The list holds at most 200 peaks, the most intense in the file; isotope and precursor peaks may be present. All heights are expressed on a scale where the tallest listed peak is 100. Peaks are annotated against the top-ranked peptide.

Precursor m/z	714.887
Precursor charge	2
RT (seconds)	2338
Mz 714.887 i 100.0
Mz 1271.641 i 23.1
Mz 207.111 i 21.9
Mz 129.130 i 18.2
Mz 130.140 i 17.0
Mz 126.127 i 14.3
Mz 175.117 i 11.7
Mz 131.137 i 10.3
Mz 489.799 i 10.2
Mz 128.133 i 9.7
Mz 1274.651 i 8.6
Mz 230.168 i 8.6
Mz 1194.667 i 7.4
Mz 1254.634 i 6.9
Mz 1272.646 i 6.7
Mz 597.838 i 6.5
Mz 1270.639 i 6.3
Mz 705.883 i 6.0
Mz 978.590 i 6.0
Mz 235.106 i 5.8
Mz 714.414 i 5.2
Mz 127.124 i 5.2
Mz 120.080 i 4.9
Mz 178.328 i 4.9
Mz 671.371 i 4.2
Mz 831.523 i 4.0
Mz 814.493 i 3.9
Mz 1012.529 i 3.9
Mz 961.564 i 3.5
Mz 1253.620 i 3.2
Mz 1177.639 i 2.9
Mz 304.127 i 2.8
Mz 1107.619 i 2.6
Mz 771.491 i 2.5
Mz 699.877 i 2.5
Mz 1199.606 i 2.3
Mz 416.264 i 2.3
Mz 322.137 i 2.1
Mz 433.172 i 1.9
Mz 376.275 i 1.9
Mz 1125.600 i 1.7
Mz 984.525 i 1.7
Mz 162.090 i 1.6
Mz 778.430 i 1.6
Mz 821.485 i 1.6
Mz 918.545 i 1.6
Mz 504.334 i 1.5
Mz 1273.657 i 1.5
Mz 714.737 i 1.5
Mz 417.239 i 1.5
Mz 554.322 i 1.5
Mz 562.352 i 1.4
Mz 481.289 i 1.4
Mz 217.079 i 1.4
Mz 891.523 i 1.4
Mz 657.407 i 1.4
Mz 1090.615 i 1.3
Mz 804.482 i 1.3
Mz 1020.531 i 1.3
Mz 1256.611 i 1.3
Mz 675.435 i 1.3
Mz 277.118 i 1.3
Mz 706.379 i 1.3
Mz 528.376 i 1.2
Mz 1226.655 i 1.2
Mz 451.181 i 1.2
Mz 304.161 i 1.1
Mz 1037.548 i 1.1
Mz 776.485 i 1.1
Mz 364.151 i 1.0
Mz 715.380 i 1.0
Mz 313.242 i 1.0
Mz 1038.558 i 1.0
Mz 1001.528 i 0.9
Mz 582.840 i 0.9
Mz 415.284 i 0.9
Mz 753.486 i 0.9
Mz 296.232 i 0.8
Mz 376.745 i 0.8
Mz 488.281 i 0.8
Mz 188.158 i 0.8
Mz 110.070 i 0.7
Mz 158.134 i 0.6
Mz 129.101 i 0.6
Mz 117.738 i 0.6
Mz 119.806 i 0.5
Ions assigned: y1 175.12, y2 304.16, y3 417.24, y5 831.52, y5 2+ 416.26, y6 978.59, y6 2+ 489.80, y7 1107.62, y7 2+ 554.32, y8 1194.67, y8 2+ 597.84, y9 2+ 671.37, b2 235.11, b3 322.14, b4 451.18, b7 1012.53, b8 1125.60, b9 1254.63, y5-NH3 814.49, y6-NH3 961.56, y6-NH3 2+ 481.29, y7-NH3 1090.62, y8-NH3 1177.64, b3-H2O 304.13, b4-H2O 433.17, a2 207.11, a9 1226.66, precursor-H2O 2+ 705.88, precursor 2+ 714.89, int. SE 217.08, int. EF 277.12, int. FSE 364.15, int. GK(+229.16) 415.28, int. FGK(+229.16) 562.35, int. GK(+229.16)LE 657.41, int. FGK(+229.16)L 675.44, imm. F 120.08, intact tag 230.17, reporter ion 126.13, reporter ion 127.12, reporter ion 128.13, reporter ion 129.13, reporter ion 130.14, reporter ion 131.14, precursor-H2O 2+ M+1 706.38
ID: SFSEFGK(+229.16)LER (99%)
Molecular formula: C62[13C]4H102N15[15N]O19
Share of listed intensity explained: 76%
Backbone bonds with an ion: 8 of 9
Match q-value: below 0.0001
Precursor neutral mass: 1427.759 Da
Order taken from the database: G6-K7

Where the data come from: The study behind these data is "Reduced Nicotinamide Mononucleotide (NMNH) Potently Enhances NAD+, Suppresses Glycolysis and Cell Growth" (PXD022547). Organism(s): Homo sapiens. Experimental condition: material: cultured cells. The protease here was trypsin. Measured on Orbitrap Fusion Lumos (HCD).